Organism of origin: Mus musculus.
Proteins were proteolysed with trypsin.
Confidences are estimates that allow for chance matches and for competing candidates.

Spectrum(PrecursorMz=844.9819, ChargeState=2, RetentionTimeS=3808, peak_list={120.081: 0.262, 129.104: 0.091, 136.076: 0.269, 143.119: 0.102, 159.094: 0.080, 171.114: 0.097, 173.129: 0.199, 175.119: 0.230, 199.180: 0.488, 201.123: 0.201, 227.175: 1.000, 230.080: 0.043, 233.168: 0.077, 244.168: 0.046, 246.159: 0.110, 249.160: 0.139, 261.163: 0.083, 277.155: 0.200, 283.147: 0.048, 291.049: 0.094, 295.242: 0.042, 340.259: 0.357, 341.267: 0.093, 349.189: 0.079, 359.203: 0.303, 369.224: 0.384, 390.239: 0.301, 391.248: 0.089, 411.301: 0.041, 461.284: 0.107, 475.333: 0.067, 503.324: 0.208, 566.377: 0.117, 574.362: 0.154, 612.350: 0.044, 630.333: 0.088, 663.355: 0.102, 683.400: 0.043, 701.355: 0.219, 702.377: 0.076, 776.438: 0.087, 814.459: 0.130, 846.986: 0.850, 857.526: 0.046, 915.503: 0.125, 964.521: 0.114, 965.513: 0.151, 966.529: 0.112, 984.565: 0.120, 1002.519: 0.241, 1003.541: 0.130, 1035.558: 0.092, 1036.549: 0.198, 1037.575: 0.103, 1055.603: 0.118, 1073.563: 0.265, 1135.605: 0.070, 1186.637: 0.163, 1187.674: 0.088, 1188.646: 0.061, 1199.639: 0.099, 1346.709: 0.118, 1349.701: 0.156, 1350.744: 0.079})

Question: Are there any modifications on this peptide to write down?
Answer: Modifications to report: none.

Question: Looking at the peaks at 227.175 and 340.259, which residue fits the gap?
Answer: The step is 113.084; leucine or isoleucine (L/I) has residue mass 113.084 and matches it.

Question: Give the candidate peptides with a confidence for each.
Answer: LLIYLASSLESGVPAR
Assignment confidence: very high
Other contenders: nothing close

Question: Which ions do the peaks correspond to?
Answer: 136.08 imm. Y, 175.12 y1, 199.18 a2, 227.18 b2, 246.16 y2, 340.26 b3, 390.24 LIY internal, 503.32 b4, 915.50 y9, 1002.52 y10, 1073.56 y11, 1186.64 y12, 1349.70 y13

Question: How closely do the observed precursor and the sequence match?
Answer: Compared with the calculated m/z (844.9827), the error amounts to -1.0 ppm.